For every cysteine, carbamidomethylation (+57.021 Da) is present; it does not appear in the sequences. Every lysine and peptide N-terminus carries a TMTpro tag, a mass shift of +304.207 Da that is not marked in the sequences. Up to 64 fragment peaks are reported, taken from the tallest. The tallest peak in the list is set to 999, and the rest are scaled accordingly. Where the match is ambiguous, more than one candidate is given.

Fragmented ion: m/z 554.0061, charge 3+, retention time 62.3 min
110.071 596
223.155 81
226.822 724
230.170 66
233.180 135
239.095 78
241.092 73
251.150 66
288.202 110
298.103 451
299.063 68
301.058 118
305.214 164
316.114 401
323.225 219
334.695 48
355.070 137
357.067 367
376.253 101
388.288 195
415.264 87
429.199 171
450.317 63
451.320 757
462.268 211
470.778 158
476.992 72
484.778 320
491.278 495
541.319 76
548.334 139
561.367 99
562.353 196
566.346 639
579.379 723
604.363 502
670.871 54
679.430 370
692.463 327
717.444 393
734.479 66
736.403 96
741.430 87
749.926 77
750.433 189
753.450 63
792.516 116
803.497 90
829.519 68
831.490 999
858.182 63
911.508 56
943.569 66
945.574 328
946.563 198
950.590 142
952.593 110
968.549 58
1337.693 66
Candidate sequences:
- ADLLNHIQK (secure, 99%)
Error: -0.0 ppm; Explained intensity: 49%; Cleavages seen: 8 of 8; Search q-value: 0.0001; Taxon: Bdellovibrio bacteriovorus; Neutral mass: 1658.996 Da; Order not shown by the fragments: none
Ion assignments: Imm-H = 110.071 | internal HI-CO = 223.155 | internal HI = 251.150 | whole tag = 305.214 | b1 = 376.253 | y4²⁺ = 415.264 | y1 = 451.320 | b6²⁺ = 484.778 | b2 = 491.278 | b7²⁺ = 541.319 | precursor-NH3³⁺ = 548.334 | y2-H2O = 561.367 | y2-NH3 = 562.353 | y2 = 579.379 | b3 = 604.363 | y3 = 692.463 | b4 = 717.444 | a5 = 803.497 | y4 = 829.519 | b5 = 831.490 | y5 = 943.569 | b6 = 968.549

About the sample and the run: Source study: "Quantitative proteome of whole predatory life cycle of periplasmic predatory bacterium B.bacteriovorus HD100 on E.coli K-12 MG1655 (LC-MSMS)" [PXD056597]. Source organism: Bdellovibrio bacteriovorus HD100. Sample details: strain: HD100 and K-12 MG1655; material: cell pellet; genotype: wild type; medium: Ca/HEPES buffer. Digestion was done with trypsin. Acquisition was done on Orbitrap Fusion Lumos.